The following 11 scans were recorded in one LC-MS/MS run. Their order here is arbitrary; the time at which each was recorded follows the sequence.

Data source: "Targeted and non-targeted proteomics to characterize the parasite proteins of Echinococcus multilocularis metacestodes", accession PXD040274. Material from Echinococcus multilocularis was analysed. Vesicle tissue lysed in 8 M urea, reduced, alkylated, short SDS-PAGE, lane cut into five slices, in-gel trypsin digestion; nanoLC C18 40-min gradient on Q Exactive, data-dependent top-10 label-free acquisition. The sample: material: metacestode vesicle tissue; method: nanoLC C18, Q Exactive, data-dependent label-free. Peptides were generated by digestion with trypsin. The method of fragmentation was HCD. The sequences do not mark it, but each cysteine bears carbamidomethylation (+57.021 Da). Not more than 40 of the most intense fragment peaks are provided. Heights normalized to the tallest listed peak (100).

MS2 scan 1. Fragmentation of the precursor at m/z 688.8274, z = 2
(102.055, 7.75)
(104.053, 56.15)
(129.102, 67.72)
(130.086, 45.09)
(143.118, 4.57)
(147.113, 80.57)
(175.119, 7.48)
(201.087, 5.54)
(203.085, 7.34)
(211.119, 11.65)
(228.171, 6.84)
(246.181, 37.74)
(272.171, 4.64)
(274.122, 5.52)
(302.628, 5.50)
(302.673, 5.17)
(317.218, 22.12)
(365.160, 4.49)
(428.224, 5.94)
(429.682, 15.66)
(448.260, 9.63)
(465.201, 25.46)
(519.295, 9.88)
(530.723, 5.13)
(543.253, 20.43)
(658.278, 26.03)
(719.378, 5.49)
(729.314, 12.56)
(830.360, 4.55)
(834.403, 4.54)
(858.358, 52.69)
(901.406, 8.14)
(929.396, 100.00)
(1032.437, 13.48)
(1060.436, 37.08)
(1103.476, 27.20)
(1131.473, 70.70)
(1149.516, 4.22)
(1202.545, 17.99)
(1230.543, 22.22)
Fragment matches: y1 +K at 147.113, y2 +V at 246.181, y3 +A at 317.218, y4 +M at 448.260, y5 +A at 519.295, y7 +AE at 719.378, y8 +D at 834.403, y11 +AED at 1149.516, b4 at 428.224, b5 +D at 543.253, b6 +D at 658.278, b7 +A at 729.314, b7++ at 365.160, b8 +E at 858.358, b8++ at 429.682, b9 +A at 929.396, b9++ at 465.201, b10 +M at 1060.436, b10++ at 530.723, b11 +A at 1131.473, b12 +V at 1230.543, y1-H2O at 129.102, y1-NH3 at 130.086, y2-H2O at 228.171, b2-NH3 at 211.119, a8 at 830.360, a9 at 901.406, a10 at 1032.437, a11 at 1103.476, a12 at 1202.545, internal-AE at 201.087, internal-AM at 203.085, internal-AMA at 274.122, immonium E at 102.055, immonium M at 104.053
Rank 1: ARAEDDAEAMAVK
Assignment confidence: secure, 99%
Competing matches: none
RT (min): 18.0

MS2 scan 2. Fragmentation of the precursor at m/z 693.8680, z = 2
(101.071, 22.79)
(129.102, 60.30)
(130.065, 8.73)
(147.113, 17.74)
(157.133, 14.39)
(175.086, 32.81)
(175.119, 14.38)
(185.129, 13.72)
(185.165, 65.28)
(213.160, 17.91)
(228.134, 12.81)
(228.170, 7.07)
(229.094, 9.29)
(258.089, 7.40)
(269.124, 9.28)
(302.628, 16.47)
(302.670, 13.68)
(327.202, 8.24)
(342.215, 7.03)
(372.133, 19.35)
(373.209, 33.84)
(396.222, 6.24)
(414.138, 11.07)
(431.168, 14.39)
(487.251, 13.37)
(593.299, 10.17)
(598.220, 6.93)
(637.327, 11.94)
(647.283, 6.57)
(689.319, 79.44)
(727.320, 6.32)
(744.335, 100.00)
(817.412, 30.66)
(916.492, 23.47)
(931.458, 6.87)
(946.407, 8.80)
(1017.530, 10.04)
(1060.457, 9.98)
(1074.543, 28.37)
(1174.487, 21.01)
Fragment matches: y1 +R at 175.119, y5 at 689.319, y6 +K at 817.412, y8 +TV at 1017.530, y9 +G at 1074.543, y11++ +AQ at 637.327, b2 +LA at 185.129, y10-NH3++ at 593.299, a2 at 157.133, immonium Q at 101.071
Rank 1: LAQGTVKPACWR
Assignment confidence: secure, 99%
Competing matches: none
RT (min): 21.1

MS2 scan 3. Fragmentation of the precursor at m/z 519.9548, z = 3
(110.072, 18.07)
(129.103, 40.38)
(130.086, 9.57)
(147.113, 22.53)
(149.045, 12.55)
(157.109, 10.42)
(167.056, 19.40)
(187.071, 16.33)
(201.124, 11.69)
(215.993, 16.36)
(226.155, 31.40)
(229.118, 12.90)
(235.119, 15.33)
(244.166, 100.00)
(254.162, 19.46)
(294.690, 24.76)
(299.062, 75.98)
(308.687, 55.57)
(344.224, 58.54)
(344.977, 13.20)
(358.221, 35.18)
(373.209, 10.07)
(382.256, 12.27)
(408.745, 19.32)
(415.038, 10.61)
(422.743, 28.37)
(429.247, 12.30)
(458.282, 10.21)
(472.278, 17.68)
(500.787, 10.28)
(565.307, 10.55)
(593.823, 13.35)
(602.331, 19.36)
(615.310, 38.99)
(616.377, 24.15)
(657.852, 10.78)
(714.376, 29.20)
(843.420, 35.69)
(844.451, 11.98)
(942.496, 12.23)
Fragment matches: y1 +K at 147.113, y2 +P at 244.166, y4 +GQ at 429.247, y6 +GE at 615.310, y7 +V at 714.376, y8 +E at 843.420, y9 +V at 942.496, b2 +RP at 254.162, b3 +K at 382.256, b5 +PH at 616.377, b5++ at 308.687, b6++ +V at 358.221, b7++ +E at 422.743, b8++ +V at 472.278, b9++ +G at 500.787, b10++ +E at 565.307, b11++ +G at 593.823, b12++ +Q at 657.852, y1-H2O at 129.103, y1-NH3 at 130.086, y2-H2O at 226.155, internal-GE at 187.071, internal-VE-CO at 201.124, internal-VE at 229.118, internal-PH at 235.119, immonium H at 110.072
Rank 1: RPKPHVEVGEGQPK
Assignment confidence: secure, 99%
Competing matches: none
RT (min): 14.0

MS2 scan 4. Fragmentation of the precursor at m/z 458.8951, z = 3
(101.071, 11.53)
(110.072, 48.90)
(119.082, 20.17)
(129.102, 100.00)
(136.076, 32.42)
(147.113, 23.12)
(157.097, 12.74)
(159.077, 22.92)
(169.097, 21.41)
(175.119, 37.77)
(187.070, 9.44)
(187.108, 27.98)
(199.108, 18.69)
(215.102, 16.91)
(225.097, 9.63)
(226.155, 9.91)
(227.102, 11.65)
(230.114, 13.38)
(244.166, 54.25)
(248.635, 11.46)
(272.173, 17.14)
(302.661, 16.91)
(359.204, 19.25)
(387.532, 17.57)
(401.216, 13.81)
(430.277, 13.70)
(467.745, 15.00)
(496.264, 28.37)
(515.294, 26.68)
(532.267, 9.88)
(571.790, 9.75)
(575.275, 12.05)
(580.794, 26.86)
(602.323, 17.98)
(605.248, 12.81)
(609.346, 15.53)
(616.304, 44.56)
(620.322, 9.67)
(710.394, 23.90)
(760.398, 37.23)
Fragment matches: y1 +R at 175.119, y2 +P at 272.173, y3 +S at 359.204, y4 +H at 496.264, y4++ at 248.635, y5 +I at 609.346, y6 +T at 710.394, y8++ +SH at 467.745, y9++ +E at 532.267, y10++ +P at 580.794, y10+++ at 387.532, b2 +VD at 215.102, y10-H2O++ at 571.790, a2 at 187.108, immonium H at 110.072
Rank 1: VDPESHTIHSPR
Assignment confidence: secure, 99%
Competing matches: none
RT (min): 15.3

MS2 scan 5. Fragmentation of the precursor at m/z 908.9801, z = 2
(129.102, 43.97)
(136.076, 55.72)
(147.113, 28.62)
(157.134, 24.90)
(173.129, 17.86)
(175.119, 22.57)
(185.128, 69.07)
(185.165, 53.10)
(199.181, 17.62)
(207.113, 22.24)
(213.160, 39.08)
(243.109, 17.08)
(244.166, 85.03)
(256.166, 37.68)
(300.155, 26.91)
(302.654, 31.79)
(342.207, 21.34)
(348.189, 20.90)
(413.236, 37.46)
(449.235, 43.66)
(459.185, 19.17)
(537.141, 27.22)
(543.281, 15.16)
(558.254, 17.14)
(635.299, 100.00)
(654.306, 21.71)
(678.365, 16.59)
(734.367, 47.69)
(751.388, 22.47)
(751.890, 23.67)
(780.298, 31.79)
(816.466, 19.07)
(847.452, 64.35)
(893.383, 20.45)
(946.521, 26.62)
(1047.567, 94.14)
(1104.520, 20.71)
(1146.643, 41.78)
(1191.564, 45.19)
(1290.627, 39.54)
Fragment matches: y1 +K at 147.113, y4 +GSG at 348.189, y5 +T at 449.235, y7 +GE at 635.299, y8 +V at 734.367, y9 +L at 847.452, y10 +V at 946.521, y11 +T at 1047.567, y12 +V at 1146.643, b2 +VL at 213.160, b5 +TDN at 543.281, y1-H2O at 129.102, b6-NH3 at 654.306, a2 at 185.165, internal-NQ at 243.109, internal-TDNQ at 459.185
Rank 1: VLTDNQVTVLVGETGSGK
Assignment confidence: probable, 90%
Competing matches: none
RT (min): 32.8

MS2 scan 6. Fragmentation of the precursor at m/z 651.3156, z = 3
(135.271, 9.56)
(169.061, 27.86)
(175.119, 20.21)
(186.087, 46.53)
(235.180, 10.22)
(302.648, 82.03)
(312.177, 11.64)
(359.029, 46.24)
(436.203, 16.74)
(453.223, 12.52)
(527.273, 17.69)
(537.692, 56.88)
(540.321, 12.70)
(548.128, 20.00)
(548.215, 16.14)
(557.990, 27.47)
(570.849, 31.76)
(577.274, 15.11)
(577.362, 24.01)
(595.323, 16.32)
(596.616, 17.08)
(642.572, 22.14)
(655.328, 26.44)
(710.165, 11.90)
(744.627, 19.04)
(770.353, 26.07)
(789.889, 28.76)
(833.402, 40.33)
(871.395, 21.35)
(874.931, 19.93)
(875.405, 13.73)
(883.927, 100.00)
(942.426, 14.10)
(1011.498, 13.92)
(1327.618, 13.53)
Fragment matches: y1 +R at 175.119, y2 +H at 312.177, y4 +SQ at 527.273, y5 +Q at 655.328, y6 +D at 770.353, y7 +T at 871.395, y7++ at 436.203, y8 +A at 942.426, y15++ at 789.889, y16++ +S at 833.402, y17++ +T at 883.927, b2 +GQ at 186.087, y11-H2O++ at 577.274, y17-H2O++ at 874.931, y17-NH3++ at 875.405, b2-NH3 at 169.061
Rank 1: GQTSPRPGAASATDQSQHR
Assignment confidence: secure, 99%
Competing matches: none
RT (min): 13.3

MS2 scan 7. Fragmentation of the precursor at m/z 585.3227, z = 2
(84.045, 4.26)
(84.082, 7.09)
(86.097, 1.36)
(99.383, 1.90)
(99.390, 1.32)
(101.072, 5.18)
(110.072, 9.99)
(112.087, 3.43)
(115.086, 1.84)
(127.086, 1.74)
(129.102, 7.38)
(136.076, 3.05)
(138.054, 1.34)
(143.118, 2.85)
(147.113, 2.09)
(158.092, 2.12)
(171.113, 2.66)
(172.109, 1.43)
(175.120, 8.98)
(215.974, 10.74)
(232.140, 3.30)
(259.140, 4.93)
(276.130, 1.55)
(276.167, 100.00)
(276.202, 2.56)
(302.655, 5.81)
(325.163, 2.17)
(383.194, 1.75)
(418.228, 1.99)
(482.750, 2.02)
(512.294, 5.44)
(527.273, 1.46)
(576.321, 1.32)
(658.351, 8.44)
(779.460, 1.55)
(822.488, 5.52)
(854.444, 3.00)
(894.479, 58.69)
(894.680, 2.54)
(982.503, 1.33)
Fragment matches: y1 +R at 175.120, y2 +T at 276.167, y6 at 658.351, b2 +VA at 171.113, b5 +QGR at 512.294, b8 +PAV at 779.460, b9 +D at 894.479, y1-NH3 at 158.092, y2-NH3 at 259.140, y8-NH3 at 854.444, y9-NH3 at 982.503, y10-NH3++ at 527.273, a2 at 143.118, precursor-H2O++ at 576.321, internal-PAVD at 383.194, immonium Q-NH3 at 84.045, immonium Q at 101.072, immonium R-NH3 at 112.087
Rank 1: VAQGRPAVDTR
Assignment confidence: secure, 99%
Competing matches: none
RT (min): 14.0

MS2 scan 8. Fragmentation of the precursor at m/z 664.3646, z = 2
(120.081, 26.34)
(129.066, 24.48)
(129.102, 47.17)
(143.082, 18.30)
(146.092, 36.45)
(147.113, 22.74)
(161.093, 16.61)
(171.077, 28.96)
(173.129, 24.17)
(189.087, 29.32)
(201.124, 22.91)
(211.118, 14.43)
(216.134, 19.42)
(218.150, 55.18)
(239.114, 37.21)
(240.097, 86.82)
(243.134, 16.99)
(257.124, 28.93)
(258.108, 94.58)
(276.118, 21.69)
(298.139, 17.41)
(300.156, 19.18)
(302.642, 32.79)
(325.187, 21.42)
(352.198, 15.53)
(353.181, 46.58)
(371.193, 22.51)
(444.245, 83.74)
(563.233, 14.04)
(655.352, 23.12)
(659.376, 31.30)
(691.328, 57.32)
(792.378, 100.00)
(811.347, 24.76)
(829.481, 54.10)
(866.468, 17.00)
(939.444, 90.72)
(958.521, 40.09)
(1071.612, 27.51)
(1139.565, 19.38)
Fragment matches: y1 +K at 147.113, y2 +A at 218.150, y4 +PE at 444.245, y6 +SK at 659.376, y8 +GL at 829.481, y9 +E at 958.521, y10 +L at 1071.612, b2 +QQ at 257.124, y1-H2O at 129.102, y2-NH3 at 201.124, b2-H2O at 239.114, b2-NH3 at 240.097, b3-H2O at 352.198, b3-NH3 at 353.181, b8-H2O at 866.468, internal-SK at 216.134, internal-LE at 243.134, internal-PEA at 298.139, internal-LEG at 300.156, internal-QLE at 371.193
Rank 1: QQLEGLSKPEAK
Assignment confidence: secure, 99%
Competing matches: none
Likely also present: STSLFTGGNCRK, 2+, precursor 664.32. Ions: b2 at 189.087, b3 at 276.118, y6 at 691.328, y7 at 792.378, y8 at 939.444, y10 at 1139.565
RT (min): 18.0

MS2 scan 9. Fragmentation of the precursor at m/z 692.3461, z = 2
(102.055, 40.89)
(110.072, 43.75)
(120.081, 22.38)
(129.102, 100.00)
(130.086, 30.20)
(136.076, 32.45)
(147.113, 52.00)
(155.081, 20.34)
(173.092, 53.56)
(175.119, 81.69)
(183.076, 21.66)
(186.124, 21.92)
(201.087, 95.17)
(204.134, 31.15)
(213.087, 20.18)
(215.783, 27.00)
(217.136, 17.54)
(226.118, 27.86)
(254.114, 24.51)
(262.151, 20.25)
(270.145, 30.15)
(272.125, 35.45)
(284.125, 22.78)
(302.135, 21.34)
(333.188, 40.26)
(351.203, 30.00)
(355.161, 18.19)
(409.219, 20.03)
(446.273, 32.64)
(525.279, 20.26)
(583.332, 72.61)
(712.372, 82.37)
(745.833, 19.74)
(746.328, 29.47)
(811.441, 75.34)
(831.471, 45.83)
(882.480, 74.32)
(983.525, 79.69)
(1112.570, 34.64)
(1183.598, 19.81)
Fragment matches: y1 +R at 175.119, y2 +S at 262.151, y3 +A at 333.188, y4 +L at 446.273, y5 +H at 583.332, y6 +E at 712.372, y7 +V at 811.441, y8 +A at 882.480, y9 +T at 983.525, y10 +E at 1112.570, y11 +A at 1183.598, b2 +EA at 201.087, b3 +A at 272.125, b2-H2O at 183.076, b3-H2O at 254.114, a1 at 102.055, a2 at 173.092, internal-AET-H2O at 284.125, internal-AET at 302.135, internal-HLAS at 409.219, immonium H at 110.072
Rank 1: EAAETAVEHLASR
Assignment confidence: secure, 99%
Competing matches: none
RT (min): 23.9

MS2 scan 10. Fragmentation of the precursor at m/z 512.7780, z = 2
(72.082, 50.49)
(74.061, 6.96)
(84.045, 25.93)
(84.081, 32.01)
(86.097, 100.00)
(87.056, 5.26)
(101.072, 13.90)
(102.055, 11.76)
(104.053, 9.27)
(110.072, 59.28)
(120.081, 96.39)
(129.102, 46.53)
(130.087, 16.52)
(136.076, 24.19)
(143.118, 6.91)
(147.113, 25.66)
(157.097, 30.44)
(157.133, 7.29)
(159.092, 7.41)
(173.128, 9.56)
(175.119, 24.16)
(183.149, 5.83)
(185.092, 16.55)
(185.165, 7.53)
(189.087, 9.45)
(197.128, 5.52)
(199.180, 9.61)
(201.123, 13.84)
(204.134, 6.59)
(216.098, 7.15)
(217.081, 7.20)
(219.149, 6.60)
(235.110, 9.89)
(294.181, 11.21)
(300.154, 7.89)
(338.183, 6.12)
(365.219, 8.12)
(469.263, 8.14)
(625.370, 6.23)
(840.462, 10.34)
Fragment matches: y1 +K at 147.113, y2 +F at 294.181, y3 +A at 365.219, y5 +IF at 625.370, y7 +SQ at 840.462, y8++ +P at 469.263, b2 +SP at 185.092, y1-H2O at 129.102, y1-NH3 at 130.087, a2 at 157.097, internal-SQ at 216.098, immonium Q-NH3 at 84.045, immonium K-NH3 at 84.081, immonium L/I at 86.097, immonium Q at 101.072, immonium F at 120.081
Rank 1: SPSQIFAFK
Assignment confidence: secure, 99%
Competing matches: none
RT (min): 31.5

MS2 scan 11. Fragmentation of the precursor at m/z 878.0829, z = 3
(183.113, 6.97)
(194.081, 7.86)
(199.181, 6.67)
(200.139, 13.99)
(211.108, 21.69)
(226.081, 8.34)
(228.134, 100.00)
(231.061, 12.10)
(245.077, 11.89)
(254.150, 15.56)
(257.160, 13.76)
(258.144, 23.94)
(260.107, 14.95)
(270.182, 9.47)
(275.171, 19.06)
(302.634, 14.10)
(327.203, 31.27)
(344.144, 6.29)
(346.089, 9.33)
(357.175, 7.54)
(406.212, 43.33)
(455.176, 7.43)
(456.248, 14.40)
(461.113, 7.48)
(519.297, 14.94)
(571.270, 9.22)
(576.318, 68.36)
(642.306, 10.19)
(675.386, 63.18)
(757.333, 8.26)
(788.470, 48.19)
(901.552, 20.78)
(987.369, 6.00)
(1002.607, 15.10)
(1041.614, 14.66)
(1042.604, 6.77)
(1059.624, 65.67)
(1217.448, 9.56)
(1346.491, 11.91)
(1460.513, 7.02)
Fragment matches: y2 +QK at 275.171, y3 +M at 406.212, y4 +L at 519.297, y5 +G at 576.318, y6 +V at 675.386, y7 +I at 788.470, y8 +L at 901.552, y9 +T at 1002.607, y10 +G at 1059.624, b2 +VQ at 228.134, b3 +V at 327.203, b4 +E at 456.248, b5 +D at 571.270, b6 +A at 642.306, b7 +D at 757.333, b11 at 1217.448, b12 +E at 1346.491, b13 +N at 1460.513, y2-H2O at 257.160, y2-NH3 at 258.144, y10-H2O at 1041.614, y10-NH3 at 1042.604, b2-NH3 at 211.108, a2 at 200.139, internal-DD at 231.061, internal-ED at 245.077, internal-MQ at 260.107, internal-IVG at 270.182, internal-VED at 344.144, internal-DDD at 346.089, internal-QVE at 357.175, internal-DDDD at 461.113
Rank 1: VQVEDADDDDDENLGTLIVGLMQK
Assignment confidence: secure, 99%
Competing matches: none
RT (min): 49.7